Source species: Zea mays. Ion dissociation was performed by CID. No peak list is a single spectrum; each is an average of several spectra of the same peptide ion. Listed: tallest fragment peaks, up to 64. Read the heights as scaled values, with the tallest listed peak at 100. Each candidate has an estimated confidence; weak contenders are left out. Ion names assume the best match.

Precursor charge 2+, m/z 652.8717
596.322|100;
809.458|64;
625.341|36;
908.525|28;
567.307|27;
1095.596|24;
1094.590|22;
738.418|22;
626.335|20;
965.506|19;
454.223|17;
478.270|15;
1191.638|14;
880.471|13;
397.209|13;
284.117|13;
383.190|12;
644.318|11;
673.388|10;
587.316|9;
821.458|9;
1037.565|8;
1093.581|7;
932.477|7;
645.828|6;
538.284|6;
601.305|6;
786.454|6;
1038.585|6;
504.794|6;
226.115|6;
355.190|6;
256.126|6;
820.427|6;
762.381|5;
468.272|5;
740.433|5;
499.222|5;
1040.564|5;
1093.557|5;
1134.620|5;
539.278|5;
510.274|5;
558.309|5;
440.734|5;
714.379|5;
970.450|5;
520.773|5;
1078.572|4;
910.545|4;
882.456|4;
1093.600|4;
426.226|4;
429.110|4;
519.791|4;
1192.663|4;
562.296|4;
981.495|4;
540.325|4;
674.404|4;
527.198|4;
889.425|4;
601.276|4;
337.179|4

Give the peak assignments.
284.117 -> PGE internal | 383.190 -> PGEV internal | 454.223 -> PGEVA internal | 478.270 -> y(4) | 539.278 -> y(10)-NH3²⁺ | 567.307 -> b(6) | 587.316 -> y(11)-H2O²⁺ | 596.322 -> y(11)²⁺ | 625.341 -> y(5) | 626.335 -> y(5) M+1 | 738.418 -> y(6) | 809.458 -> y(7) | 908.525 -> y(8) | 1037.565 -> y(9) | 1038.585 -> y(9) M+1 | 1094.590 -> y(10) | 1095.596 -> y(10) M+1 | 1191.638 -> y(11)

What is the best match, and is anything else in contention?
  IPGEVAIFGVFR 0.99

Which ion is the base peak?
m/z 596.322 is labelled y(11)²⁺, which refers to the last 11 residues (PGEVAIFGVFR), charge 2+.

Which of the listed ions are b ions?
b6.